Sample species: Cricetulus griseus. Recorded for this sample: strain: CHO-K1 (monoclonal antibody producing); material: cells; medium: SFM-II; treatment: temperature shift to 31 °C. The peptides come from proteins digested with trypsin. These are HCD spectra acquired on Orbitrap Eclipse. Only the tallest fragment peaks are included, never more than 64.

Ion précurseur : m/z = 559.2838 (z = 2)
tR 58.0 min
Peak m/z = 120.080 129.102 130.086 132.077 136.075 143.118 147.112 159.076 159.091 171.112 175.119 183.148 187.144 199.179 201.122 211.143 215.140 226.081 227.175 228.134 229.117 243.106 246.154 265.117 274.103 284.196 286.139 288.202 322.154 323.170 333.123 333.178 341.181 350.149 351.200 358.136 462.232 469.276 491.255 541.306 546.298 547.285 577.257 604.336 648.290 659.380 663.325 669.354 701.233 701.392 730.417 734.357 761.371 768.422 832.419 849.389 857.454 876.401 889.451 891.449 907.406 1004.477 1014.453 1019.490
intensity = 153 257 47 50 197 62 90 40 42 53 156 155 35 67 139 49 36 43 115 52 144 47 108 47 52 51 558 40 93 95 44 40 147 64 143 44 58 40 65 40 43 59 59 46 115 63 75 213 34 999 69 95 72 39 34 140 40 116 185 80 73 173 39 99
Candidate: IDGMPLTQSR
How sure: confident, 99%
Formula: C46H80N14O16S
Calculated monoisotopic mass: 1116.5597 Da
Precursor error: -6.0 ppm
Intensity explained: 39%
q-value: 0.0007
Specificity: one end was not made by the enzyme
Residues the ladder does not order: T7-S9
Fragment ions: 701.392 (y(6)), 286.139 (b(3)), 889.451 (y(8)), 1004.477 (y(9)), 175.119 (y(1)), 229.117 (b(2)), 351.200 (y(6)++), 201.122 (a(2)), 491.255 (y(4)), 604.336 (y(5))